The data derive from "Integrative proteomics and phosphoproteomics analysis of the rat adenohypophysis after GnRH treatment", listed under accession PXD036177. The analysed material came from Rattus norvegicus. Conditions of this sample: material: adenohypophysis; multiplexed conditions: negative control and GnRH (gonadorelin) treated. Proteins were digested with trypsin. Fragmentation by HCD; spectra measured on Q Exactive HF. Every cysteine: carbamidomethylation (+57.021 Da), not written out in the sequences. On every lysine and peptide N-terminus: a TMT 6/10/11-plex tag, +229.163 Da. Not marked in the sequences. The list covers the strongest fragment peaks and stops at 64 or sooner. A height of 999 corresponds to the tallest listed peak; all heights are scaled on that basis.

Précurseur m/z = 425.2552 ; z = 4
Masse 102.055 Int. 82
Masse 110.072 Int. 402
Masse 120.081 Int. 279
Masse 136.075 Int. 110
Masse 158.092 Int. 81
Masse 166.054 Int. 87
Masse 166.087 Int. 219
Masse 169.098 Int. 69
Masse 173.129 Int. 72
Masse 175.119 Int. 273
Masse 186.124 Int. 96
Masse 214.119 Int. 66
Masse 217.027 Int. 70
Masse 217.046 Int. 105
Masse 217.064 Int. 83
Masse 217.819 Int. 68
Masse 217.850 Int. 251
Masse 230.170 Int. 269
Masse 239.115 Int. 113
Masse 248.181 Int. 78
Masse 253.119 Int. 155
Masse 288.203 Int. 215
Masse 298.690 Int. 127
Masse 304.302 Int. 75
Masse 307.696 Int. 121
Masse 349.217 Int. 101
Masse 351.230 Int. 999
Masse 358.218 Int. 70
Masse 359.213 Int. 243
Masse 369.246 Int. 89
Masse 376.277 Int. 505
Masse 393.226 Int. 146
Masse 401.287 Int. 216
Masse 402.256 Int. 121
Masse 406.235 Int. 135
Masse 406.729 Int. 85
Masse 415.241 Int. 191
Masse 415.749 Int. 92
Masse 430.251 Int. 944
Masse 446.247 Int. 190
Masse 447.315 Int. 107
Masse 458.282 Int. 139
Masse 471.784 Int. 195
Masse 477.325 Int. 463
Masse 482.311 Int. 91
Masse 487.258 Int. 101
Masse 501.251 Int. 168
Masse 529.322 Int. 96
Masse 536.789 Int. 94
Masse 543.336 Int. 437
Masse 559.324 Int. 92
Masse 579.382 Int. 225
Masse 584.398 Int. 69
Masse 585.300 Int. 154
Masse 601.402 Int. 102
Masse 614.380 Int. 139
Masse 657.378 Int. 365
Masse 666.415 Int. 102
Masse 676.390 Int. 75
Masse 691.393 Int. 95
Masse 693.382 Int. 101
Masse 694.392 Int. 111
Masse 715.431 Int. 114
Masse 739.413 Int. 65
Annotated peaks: 376.277 [y1 +K], 477.325 [y2 +T], 614.380 [y3 +H], 307.696 [y3^2], 715.431 [y4 +T], 358.218 [y4^2], 415.241 [y5^2 +N], 471.784 [y6^2 +I], 359.213 [b1 +E], 430.251 [b2 +A], 543.336 [b3 +L], 657.378 [b4 +N], 298.690 [y3-18^2], 349.217 [y4-18^2], 406.235 [y5-18^2], 406.729 [y5-17^2], 739.413 [b5-17], 402.256 [a2], 186.124 [int NV-28], 214.119 [int NV], 239.115 [int TH], 102.055 [imm E], 110.072 [imm H], 230.170 [cleaved tag]
Best match: EALNVINTHTK - high
Modified residues: only the fixed ones; Precursor error: +2.3 ppm; Bond coverage: 10 of 10; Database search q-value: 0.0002; Precursor neutral mass: 1696.992 Da